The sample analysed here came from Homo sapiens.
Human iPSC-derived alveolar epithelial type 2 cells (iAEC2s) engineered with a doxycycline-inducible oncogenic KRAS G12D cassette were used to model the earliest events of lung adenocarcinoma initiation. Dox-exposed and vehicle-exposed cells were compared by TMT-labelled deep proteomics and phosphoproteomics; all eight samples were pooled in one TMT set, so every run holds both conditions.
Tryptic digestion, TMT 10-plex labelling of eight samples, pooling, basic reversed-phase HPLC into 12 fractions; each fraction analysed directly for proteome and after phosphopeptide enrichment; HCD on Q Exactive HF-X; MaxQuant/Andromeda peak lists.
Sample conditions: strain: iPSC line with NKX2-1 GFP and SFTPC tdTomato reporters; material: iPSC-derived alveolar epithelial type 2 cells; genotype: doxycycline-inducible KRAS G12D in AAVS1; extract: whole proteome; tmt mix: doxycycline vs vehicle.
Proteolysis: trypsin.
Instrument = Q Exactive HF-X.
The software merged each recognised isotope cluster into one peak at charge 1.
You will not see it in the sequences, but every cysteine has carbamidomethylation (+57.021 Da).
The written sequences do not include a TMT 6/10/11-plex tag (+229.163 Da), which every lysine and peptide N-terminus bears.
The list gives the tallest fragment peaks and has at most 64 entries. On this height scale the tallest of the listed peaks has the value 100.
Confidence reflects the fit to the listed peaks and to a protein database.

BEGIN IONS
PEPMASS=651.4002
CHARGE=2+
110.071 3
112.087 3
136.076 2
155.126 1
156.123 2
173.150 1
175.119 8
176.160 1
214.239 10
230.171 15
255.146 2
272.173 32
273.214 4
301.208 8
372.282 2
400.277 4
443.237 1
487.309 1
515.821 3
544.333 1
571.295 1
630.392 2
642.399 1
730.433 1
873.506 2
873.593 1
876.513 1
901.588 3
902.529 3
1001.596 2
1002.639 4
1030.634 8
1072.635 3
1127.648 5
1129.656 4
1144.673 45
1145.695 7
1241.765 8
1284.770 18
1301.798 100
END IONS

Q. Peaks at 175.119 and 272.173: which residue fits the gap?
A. A gap of 97.054 fits proline (P), residue mass 97.053.

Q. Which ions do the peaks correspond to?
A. prec (1301.798), y2 (272.173), whole tag (230.171), b6 (1030.634), b1 (301.208), y1 (175.119), b2 (400.277), a6 (1002.639), a1 (273.214), b5 (901.588), b6(2+) (515.821), y6 (902.529), immonium R-17 (112.087), y7 (1001.596), y2-17 (255.146), a2 (372.282), prec-18(2+) (642.399), b3 (487.309), b4 (544.333), a5 (873.593)

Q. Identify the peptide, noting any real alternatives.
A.
1) AVSGKEPR (confidence 99%)

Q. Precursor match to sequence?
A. theoretical_mz=651.4007; error=-0.8 ppm.

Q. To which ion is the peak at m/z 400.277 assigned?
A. You are looking at b2 at m/z 400.277, which corresponds to the first 2 residues (AV), charge 1+.